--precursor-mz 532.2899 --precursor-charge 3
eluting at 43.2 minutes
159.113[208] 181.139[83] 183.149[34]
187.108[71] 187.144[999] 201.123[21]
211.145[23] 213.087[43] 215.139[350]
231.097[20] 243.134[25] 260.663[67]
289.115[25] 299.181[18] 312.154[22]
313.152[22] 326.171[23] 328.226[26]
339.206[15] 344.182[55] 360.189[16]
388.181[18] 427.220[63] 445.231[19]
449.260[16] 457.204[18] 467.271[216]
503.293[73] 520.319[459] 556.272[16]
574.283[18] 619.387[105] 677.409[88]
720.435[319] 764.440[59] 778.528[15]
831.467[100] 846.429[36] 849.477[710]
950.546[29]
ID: SVSSNVASVSPIPAGSK[+8.0142]
Est. probability: 0.90
Runners-up: none close
Chemical formula: C61[13C]6H115N17[15N]2O25; Theoretical neutral mass: 1593.8453 Da; Mass error: +1.6 ppm; Backbone bonds with an ion: 7 of 16; Source protein: Cytoplasmic dynein 1 light intermediate chain 1 (DYNC1LI1, Q9Y6G9); Position in protein: 412-428; Residues whose order the peaks leave open: S1-V2, S3-V6, S8-V9, P11-I12, P13-A14, G15-K17
Peaks accounted for: 299.181 (y3), 467.271 (y5), 677.409 (y7), 339.206 (y7 2+), 764.440 (y8), 950.546 (y10), 187.108 (b2), 574.283 (b6), 449.260 (y5-H2O), 457.204 (b5-H2O), 556.272 (b6-H2O), 159.113 (a2)

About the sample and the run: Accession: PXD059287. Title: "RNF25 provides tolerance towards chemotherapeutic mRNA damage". The material is from Homo sapiens. Conditions of this sample: strain: HAP1; material: cells; dose: 5 µM; time: 4 hours; extract: diGly (ubiquitin remnant) peptide enrichment. Protease used: trypsin. Measured on Q Exactive Plus (HCD).